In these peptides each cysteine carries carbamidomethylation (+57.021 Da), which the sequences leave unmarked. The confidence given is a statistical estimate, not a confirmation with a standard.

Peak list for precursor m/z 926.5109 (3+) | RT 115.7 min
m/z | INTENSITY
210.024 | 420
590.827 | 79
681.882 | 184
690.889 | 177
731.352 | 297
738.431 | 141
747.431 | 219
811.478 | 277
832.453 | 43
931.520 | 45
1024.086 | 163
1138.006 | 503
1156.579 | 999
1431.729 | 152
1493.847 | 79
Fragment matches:
ion	m/z
b11 2+	590.827
b13-H2O 2+	681.882
b13 2+	690.889
y7	731.352
b14-H2O 2+	738.431
b14 2+	747.431
b15 2+	811.478
b20 2+	1024.086
y12	1156.579
b14	1493.847
Best candidate: AHKRPGYVAVTLSLKPTGVAPGDVTDK
Certainty: toss-up, 60%
Alternatives: other, toss-up, 40%
Observed mass: 2776.511 Da

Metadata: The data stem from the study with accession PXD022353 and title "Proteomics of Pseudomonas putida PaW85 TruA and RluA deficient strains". Sample: Pseudomonas putida KT2440. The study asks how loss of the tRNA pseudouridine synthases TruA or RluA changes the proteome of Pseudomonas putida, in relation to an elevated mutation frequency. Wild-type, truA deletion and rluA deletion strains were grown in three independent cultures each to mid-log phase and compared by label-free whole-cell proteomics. The sample: strain: PaW85 (KT2440 isogenic); material: whole cells; genotype: wild type; medium: M9 glucose + casamino acids; time: mid-log phase. The digestion used trypsin. Measured on LTQ Orbitrap XL.